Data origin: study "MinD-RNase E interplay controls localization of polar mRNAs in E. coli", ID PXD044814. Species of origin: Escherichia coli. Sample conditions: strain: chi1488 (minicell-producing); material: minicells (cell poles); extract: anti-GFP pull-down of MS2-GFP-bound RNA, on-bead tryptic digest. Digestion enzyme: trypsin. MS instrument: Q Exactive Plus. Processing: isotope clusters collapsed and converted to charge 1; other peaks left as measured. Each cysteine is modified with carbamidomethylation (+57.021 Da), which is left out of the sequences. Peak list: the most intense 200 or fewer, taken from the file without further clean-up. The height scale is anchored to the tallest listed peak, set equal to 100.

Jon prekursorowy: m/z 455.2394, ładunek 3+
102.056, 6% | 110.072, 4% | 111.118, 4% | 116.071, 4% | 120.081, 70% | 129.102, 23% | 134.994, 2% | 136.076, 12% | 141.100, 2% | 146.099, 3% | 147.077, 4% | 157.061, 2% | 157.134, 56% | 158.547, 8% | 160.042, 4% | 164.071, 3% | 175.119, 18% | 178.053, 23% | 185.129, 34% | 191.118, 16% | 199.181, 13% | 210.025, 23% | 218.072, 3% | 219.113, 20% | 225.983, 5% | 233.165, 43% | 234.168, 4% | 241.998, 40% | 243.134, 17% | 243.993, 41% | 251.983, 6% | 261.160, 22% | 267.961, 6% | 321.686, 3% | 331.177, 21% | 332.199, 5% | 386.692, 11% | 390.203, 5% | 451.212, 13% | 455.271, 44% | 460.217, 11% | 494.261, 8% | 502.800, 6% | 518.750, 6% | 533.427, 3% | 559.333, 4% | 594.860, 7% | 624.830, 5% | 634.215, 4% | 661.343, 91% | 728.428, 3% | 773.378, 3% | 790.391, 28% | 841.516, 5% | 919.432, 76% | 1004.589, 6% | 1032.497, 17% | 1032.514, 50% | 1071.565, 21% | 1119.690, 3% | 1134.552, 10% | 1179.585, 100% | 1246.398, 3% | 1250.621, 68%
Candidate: IAFLEEPCKTR - 99%
Mods: only the fixed ones
Calculated monoisotopic mass: 1362.6966 Da
Precursor mass error: -0.1 ppm
Matched intensity: 66%
Protein match: o-succinylbenzoate synthase (menC, P58484)
Neutral mass: 1362.696 Da
Order taken from the database: P7-T10
Interpreted peaks:
102.056  imm(E)
120.081  imm(F)
157.134  a2
175.119  y1
185.129  b2
191.118  internal AF-CO
219.113  internal AF
233.165  internal FL-CO
234.168  internal FL-CO isotope
243.134  internal LE
261.160  internal FL
331.177  y5++
332.199  b3
386.692  y6-H2O++
390.203  internal FLE
451.212  y7-H2O++
460.217  y7++
661.343  y5
790.391  y6
919.432  y7
1032.514  y8
1179.585  y9
1250.621  y10